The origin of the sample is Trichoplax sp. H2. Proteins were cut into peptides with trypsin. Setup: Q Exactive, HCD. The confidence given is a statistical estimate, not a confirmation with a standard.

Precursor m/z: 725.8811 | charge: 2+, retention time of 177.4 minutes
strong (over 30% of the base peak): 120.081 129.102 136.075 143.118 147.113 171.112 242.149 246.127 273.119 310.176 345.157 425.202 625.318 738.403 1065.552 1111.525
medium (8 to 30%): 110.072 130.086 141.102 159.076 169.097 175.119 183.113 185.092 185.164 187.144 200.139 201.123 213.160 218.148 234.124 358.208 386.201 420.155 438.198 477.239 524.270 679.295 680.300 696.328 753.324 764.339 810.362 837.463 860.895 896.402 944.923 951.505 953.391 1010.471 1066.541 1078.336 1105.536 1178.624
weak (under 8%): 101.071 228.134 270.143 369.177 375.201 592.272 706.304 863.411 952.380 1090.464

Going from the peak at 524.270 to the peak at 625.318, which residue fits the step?
The gap comes to 101.048. The residue that fits is threonine (T), residue mass 101.048.

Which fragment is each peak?
147.11 y1, 310.18 y2, 425.20 y3, 524.27 y4, 625.32 y5, 738.40 y6, 837.46 y7, 951.51 y8, 1065.55 y9, 159.08 b2, 273.12 b3, 386.20 b4, 129.10 y1-H2O, 130.09 y1-NH3, 369.18 b4-NH3, 696.33 b7-NH3, 358.21 a4, 136.08 Imm-Y

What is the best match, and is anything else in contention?
1. TGNLNNVLTVDYK [0.99]
Another precursor seems to contribute: GLAVTFVSSQEDAK/2 at m/z 726.38, with 171.11 b2, 218.15 y2, 242.15 b3, 764.34 y7, 863.41 y8, 1010.47 y9, 1111.53 y10